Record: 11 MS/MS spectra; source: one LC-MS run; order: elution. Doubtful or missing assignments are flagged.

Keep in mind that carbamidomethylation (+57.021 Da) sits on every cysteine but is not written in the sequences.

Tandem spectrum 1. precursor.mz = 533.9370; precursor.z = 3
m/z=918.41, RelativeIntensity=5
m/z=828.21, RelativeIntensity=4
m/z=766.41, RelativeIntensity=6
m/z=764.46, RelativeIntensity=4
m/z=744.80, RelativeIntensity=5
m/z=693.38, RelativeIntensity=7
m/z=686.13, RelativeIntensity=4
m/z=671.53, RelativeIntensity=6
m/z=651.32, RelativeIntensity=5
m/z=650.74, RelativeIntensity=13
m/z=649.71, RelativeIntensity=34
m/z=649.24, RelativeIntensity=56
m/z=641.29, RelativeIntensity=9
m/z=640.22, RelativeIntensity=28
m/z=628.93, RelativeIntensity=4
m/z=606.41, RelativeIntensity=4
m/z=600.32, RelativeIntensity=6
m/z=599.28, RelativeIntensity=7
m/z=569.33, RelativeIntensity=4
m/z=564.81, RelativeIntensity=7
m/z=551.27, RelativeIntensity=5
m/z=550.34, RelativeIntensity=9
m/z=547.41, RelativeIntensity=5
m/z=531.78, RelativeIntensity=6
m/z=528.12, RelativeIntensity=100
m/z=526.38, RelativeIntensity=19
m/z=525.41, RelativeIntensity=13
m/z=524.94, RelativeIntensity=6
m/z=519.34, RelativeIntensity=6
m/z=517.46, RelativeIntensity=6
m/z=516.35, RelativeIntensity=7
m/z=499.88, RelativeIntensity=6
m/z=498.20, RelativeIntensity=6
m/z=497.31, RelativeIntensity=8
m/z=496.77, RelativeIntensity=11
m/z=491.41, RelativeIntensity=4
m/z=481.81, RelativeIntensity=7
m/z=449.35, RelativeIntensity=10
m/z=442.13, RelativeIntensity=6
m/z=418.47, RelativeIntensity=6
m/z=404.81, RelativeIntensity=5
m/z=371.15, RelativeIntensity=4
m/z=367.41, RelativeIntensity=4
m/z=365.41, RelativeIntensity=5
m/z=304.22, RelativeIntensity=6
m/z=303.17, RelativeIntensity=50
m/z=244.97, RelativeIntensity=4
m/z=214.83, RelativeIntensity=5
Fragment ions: 303.17 -> y(2); 564.81 -> y(9)²⁺; 628.93 -> y(10)²⁺; 693.38 -> y(11)²⁺; 764.46 -> b(6); 649.24 -> b(11)²⁺; 640.22 -> b(11)-H2O²⁺; 528.12 -> parent-H2O³⁺
Call: ITEKYEMTDADKR - 0.65

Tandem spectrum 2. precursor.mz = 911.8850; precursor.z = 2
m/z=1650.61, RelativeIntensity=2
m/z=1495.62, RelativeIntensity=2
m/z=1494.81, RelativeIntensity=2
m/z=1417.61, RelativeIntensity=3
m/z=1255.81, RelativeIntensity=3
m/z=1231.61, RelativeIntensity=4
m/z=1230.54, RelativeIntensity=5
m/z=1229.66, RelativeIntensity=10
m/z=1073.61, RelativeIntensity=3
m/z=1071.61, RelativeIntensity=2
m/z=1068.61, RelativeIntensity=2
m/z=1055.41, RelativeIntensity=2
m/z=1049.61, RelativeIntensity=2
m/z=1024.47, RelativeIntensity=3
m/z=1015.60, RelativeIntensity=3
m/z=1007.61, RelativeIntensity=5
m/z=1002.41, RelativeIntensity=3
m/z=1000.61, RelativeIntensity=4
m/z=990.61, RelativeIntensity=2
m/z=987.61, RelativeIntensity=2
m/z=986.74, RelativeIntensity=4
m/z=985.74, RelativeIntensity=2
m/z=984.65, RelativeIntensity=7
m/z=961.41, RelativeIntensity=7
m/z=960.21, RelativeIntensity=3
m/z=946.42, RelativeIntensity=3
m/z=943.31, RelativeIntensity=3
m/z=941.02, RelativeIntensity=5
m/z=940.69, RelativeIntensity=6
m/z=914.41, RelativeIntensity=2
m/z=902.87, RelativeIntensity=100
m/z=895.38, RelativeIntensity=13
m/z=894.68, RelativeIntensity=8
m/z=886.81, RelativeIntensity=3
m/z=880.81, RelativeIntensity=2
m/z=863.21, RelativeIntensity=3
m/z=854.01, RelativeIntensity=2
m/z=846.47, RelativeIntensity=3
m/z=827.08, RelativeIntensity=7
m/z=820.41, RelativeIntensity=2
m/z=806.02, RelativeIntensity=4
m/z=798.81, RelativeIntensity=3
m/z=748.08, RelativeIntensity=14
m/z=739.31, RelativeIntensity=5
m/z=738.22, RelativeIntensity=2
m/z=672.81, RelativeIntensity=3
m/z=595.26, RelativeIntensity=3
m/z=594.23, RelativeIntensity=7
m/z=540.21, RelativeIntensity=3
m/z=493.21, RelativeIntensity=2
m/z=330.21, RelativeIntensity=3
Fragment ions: 493.21 -> y(4); 594.23 -> y(5); 748.08 -> y(12)²⁺; 540.21 -> b(6); 863.21 -> b(8); 1229.66 -> b(11); 1417.61 -> b(13); 943.31 -> y(8)-NH3; 902.87 -> parent-H2O²⁺; 595.26 -> y(5)+i; 1230.54 -> b(11)+i
Call: GLGTPNYCNHDTSCAR - 0.95
Protein match: Molybdopterin oxidoreductase (dsmv_2358, S7TUP6); Residues: 123-138; Order taken from the database: G1-T4, P5-N6, Y7-C8, N9-D11, C14-R16

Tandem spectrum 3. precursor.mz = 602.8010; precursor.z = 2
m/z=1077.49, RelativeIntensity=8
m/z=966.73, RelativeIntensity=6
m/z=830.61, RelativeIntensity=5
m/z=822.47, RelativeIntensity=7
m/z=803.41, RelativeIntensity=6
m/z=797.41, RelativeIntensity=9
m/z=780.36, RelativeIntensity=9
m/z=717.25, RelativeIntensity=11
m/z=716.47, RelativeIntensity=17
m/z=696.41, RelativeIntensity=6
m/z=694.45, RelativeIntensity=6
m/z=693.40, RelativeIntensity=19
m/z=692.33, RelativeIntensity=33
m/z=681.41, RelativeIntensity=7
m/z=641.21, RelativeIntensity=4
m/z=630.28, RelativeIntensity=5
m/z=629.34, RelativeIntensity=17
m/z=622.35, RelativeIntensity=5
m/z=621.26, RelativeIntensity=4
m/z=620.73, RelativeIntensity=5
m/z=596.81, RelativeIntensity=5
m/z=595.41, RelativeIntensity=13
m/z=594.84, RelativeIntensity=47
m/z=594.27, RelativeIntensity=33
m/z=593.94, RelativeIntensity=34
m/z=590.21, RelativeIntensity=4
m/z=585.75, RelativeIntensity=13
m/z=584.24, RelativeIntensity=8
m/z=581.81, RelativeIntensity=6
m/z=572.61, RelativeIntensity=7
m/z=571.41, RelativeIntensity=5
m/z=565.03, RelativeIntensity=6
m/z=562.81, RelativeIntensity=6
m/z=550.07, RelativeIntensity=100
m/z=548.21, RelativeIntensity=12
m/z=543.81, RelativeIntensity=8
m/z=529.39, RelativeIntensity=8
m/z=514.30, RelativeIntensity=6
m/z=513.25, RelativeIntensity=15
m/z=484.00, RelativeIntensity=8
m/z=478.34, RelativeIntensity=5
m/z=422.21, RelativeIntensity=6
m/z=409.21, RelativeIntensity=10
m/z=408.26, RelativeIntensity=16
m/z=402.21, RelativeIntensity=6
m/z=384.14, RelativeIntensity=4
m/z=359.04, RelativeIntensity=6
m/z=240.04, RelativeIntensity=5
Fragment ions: 408.26 -> y(4); 621.26 -> y(6); 692.33 -> y(7); 240.04 -> b(2); 384.14 -> b(4); 513.25 -> b(5); 584.24 -> b(6); 797.41 -> b(8); 803.41 -> y(8)-H2O; 681.41 -> b(7)-NH3; 780.36 -> b(8)-NH3; 593.94 -> parent-H2O²⁺; 514.30 -> b(5)+i; 693.40 -> y(7)+i
Call: (-17.03)-QKGSEANVGGFK - 0.80

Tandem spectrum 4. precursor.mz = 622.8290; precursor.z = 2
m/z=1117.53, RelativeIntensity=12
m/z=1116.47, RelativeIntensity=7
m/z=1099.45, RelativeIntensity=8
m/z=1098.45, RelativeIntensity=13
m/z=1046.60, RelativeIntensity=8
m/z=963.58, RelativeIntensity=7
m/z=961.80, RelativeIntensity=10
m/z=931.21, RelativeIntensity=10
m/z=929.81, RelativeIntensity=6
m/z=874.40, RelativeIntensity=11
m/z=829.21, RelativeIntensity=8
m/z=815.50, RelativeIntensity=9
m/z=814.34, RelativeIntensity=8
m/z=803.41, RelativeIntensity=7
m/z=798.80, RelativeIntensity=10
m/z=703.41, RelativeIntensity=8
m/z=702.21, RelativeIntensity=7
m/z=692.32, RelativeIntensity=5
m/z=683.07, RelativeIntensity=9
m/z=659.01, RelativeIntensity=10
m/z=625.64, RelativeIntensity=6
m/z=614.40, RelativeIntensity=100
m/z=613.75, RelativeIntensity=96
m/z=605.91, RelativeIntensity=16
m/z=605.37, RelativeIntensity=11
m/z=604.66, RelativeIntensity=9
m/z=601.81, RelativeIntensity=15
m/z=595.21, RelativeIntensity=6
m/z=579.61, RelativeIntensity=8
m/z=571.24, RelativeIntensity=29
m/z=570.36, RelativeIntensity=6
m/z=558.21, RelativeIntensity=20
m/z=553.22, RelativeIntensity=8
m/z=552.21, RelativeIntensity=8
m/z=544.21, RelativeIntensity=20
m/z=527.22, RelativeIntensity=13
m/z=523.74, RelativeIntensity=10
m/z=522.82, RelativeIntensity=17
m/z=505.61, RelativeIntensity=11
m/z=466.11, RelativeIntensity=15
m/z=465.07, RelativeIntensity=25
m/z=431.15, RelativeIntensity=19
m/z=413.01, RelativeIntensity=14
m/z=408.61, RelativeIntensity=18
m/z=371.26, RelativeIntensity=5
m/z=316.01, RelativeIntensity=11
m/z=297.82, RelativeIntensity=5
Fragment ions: no assignments
Call: unassigned

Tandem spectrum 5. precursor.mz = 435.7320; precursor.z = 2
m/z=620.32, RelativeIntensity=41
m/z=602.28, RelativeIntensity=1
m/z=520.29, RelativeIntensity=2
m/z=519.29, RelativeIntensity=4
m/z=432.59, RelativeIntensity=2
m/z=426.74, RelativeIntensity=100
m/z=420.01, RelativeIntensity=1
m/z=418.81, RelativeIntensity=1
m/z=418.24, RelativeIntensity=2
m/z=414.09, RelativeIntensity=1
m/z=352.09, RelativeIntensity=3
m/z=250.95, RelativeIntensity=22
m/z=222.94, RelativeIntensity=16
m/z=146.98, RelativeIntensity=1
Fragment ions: 519.29 -> y(4); 620.32 -> y(5); 250.95 -> b(2); 352.09 -> b(3); 222.94 -> a(2); 426.74 -> parent-H2O²⁺
Call: SYTSVWK - 0.85
Protein match: Electron transfer flavoprotein alpha/beta-subunit (dsmv_3831, S7U3P5); Residues: 57-63; Order taken from the database: S1-Y2, S4-K7

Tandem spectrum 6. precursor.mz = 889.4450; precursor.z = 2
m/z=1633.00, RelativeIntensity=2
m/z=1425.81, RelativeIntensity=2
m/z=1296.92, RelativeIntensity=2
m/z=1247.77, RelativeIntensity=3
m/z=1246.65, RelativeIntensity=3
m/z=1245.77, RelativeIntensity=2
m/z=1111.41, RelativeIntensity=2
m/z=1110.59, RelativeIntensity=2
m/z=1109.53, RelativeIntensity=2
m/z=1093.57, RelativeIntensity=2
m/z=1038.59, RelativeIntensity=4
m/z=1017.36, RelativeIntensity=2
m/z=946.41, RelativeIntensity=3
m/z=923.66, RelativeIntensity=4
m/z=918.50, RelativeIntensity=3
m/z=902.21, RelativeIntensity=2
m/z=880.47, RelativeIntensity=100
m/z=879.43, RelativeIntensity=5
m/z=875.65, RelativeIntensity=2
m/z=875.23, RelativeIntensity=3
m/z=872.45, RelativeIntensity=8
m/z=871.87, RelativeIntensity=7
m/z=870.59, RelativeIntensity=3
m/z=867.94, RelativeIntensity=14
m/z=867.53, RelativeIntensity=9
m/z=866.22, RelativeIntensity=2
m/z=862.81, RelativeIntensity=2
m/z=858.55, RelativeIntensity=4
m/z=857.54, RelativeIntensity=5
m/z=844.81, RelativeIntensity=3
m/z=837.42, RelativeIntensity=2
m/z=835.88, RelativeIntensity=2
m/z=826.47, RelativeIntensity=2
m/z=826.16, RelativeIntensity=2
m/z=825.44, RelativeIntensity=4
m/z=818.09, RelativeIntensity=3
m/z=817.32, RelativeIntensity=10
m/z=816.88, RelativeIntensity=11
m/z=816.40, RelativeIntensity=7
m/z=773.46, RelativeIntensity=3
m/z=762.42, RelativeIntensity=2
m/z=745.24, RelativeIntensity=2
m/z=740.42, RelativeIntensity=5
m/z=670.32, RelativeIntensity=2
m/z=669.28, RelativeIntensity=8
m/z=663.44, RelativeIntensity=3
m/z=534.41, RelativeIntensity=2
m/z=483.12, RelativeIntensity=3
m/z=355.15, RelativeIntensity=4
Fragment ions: 355.15 -> y(3); 483.12 -> y(4); 669.28 -> y(6); 740.42 -> y(7); 762.42 -> b(8); 875.23 -> b(9); 1038.59 -> b(10); 1109.53 -> b(11); 745.24 -> b(8)-NH3; 857.54 -> b(9)-H2O; 880.47 -> parent-H2O²⁺; 670.32 -> y(6)+i
Call: TPGNYAASLYAGEQAHK - 0.95
Protein match: Branched-chain-amino-acid aminotransferase (dsmv_1111, S7U3W8); Residues: 196-212; Order taken from the database: T1-S8, G12-E13, A15-K17

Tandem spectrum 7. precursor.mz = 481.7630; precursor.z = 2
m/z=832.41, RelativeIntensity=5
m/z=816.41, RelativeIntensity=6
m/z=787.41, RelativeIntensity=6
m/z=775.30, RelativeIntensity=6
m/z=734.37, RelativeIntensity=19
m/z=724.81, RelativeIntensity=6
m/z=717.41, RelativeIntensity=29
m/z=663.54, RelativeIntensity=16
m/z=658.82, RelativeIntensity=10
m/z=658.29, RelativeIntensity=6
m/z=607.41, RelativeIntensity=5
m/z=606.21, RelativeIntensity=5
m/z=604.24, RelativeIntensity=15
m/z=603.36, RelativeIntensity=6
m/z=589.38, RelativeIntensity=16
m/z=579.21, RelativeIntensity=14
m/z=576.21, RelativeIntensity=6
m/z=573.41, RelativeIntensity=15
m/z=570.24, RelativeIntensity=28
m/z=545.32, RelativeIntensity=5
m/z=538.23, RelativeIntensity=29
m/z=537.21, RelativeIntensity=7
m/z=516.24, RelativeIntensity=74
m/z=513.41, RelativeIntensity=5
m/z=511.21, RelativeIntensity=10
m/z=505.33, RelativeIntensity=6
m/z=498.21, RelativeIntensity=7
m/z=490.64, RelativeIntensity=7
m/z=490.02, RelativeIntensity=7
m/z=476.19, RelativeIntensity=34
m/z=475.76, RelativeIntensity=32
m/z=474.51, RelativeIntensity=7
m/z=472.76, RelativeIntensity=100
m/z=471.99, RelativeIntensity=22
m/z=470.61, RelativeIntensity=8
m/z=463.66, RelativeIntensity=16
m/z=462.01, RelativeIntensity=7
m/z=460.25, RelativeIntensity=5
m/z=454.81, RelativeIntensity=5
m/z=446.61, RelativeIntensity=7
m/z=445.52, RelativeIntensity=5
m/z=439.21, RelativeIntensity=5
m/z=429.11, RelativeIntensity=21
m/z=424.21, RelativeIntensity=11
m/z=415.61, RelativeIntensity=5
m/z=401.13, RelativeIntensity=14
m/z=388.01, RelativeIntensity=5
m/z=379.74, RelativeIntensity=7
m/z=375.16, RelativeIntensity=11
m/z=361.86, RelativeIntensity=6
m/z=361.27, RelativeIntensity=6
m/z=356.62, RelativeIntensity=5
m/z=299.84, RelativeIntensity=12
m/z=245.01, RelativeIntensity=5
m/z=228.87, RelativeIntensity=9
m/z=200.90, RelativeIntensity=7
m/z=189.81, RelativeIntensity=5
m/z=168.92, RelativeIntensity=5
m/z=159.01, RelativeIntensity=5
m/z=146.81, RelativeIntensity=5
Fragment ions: 505.33 -> y(4); 576.21 -> y(5); 663.54 -> y(6); 734.37 -> y(7); 424.21 -> y(8)²⁺; 589.38 -> b(6); 717.41 -> b(7); 816.41 -> b(8); 472.76 -> parent-H2O²⁺
Call: DIASAMQVK - 0.95
Protein match: 3-isopropylmalate dehydratase large subunit (leuC, S7TCB3); Residues: 72-80; Order taken from the database: none

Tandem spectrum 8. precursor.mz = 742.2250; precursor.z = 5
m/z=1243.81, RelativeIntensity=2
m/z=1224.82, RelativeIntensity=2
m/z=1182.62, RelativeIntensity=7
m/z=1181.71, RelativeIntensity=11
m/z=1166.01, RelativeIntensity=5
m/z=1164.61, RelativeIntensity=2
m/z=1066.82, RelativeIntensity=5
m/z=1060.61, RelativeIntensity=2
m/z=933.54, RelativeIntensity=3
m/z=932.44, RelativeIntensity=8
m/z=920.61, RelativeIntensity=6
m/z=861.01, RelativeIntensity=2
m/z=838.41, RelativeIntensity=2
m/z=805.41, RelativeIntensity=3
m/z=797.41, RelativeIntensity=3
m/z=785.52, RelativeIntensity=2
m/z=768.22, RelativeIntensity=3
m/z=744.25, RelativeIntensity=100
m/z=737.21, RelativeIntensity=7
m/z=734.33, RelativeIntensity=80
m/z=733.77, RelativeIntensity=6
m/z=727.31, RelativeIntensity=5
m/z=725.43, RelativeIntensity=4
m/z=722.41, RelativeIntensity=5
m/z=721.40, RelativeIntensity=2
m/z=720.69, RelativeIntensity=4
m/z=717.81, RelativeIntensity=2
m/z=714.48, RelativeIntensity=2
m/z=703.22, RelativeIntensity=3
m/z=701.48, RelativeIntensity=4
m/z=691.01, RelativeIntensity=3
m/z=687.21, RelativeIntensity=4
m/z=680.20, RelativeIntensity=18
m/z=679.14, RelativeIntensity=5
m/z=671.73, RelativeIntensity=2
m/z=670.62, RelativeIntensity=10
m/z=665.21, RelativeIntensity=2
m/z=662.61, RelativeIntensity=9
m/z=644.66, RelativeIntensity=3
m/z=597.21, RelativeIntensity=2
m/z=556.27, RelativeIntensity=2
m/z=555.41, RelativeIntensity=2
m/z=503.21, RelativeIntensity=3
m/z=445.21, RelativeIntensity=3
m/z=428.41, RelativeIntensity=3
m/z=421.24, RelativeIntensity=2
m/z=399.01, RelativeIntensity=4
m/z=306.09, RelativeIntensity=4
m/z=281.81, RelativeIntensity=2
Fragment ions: no assignments
Call: no reliable match

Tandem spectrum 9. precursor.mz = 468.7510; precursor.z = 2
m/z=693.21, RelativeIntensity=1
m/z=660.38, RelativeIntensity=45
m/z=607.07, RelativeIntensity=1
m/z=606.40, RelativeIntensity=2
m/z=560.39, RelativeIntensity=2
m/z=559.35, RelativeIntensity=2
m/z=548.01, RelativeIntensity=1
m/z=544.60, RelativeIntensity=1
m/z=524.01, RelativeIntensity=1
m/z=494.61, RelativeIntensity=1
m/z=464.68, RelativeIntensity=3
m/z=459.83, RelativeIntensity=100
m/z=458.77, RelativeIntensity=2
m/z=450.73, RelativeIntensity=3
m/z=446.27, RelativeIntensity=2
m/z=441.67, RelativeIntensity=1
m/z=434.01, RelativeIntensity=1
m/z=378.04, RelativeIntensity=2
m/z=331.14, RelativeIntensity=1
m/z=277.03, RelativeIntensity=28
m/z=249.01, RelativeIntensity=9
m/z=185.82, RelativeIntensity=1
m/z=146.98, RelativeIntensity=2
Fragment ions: 146.98 -> y(1); 559.35 -> y(5); 660.38 -> y(6); 277.03 -> b(2); 249.01 -> a(2); 459.83 -> parent-H2O²⁺
Call: FETLDALK - 0.85
Protein match: Trigger factor (tig, S7UND9); Residues: 262-269; Order taken from the database: F1-E2, L4-L7

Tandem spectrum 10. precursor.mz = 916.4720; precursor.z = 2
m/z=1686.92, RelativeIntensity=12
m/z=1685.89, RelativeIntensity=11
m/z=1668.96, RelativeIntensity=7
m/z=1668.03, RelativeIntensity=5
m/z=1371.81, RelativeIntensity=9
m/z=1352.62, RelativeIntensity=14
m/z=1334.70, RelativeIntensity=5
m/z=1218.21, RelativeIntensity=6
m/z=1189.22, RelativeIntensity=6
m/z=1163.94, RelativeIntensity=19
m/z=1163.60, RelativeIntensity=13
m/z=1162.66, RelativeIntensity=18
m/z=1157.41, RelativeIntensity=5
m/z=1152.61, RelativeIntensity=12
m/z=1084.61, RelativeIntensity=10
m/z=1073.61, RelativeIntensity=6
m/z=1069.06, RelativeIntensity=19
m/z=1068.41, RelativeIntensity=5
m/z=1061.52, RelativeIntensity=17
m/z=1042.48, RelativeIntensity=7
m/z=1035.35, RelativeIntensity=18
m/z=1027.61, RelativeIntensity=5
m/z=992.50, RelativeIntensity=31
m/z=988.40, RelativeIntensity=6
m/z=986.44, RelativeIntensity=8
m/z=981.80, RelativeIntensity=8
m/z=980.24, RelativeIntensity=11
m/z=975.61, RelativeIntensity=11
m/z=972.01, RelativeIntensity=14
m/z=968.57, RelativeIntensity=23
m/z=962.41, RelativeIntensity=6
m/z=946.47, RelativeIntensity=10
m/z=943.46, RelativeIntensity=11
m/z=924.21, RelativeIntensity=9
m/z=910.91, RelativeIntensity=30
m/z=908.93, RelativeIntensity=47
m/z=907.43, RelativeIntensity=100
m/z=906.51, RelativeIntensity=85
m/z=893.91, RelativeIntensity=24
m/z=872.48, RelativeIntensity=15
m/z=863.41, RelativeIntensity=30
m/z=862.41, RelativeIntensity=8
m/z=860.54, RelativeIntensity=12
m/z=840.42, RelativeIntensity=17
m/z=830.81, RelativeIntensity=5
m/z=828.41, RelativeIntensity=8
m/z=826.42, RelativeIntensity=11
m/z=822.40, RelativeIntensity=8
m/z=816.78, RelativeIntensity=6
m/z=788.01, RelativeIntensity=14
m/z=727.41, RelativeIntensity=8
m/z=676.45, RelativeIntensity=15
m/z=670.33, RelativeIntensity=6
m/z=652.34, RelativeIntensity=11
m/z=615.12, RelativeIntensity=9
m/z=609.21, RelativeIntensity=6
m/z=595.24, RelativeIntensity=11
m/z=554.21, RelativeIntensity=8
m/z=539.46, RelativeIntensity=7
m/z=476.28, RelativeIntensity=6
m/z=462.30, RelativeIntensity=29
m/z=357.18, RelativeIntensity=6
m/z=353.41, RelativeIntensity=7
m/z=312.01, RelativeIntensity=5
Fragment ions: 462.30 -> y(4); 676.45 -> y(6); 992.50 -> y(9); 1162.66 -> y(11); 670.33 -> b(6); 727.41 -> b(7); 840.42 -> b(8); 968.57 -> b(9); 1685.89 -> b(16); 357.18 -> y(3)-H2O; 975.61 -> y(9)-NH3; 652.34 -> b(6)-H2O; 822.40 -> b(8)-H2O; 1668.96 -> b(16)-NH3; 907.43 -> parent-H2O²⁺; 1163.60 -> y(11)+i; 1686.92 -> b(16)+i
Call: EALNEIGIQGMTISEVK - 0.98
Protein match: Nitrogen regulatory protein P-II (dsmv_0086, S7TXK1); Residues: 18-34; Order taken from the database: E1-I6, G10-M11, T12-I13, S14-V16

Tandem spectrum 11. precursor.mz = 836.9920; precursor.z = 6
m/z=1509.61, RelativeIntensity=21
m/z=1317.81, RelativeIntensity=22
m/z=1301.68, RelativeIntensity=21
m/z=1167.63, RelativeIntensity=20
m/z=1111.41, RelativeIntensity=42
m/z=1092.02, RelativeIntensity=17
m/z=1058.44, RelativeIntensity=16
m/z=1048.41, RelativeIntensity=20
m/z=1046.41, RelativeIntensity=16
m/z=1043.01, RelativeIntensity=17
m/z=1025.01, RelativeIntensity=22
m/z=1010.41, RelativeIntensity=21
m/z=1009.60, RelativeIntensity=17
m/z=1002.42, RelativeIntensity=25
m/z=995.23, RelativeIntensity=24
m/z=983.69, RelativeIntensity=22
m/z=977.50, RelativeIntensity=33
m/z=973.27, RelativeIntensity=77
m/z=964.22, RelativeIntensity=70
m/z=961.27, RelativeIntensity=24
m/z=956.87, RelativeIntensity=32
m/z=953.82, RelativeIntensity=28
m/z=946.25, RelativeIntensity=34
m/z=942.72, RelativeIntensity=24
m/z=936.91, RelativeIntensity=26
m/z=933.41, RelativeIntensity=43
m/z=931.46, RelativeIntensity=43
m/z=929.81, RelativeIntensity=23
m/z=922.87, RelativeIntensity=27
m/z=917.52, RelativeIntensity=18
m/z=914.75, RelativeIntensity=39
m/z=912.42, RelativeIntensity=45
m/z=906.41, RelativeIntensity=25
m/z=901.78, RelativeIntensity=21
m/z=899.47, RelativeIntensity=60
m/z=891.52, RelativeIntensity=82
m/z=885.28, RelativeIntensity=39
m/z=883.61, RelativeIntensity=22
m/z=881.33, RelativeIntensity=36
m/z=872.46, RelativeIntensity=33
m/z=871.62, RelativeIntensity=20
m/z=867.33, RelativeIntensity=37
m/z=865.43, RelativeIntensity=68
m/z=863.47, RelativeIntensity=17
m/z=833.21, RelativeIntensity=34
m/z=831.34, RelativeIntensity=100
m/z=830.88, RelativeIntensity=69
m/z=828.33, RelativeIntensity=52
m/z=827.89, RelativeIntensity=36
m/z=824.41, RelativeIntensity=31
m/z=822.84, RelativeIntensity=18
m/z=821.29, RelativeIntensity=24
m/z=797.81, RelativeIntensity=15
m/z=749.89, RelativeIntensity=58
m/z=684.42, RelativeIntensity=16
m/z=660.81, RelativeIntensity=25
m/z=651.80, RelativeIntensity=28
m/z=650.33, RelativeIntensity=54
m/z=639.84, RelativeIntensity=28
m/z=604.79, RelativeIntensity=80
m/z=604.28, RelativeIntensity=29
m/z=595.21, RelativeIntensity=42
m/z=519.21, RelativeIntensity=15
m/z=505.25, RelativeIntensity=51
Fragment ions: no assignments
Call: unknown

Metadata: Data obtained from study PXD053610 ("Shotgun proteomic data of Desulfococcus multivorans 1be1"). The analysed material came from Desulfococcus multivorans DSM 2059. Conditions of this sample: strain: 1be1 (DSM 2059); material: cells; extract: whole-cell lysate, tryptic digest (soluble proteins, shotgun). Protease: trypsin. Spectra from Bruker Daltonics amaZon series. Fragments were measured at unit resolution, so match them within 0.5 m/z.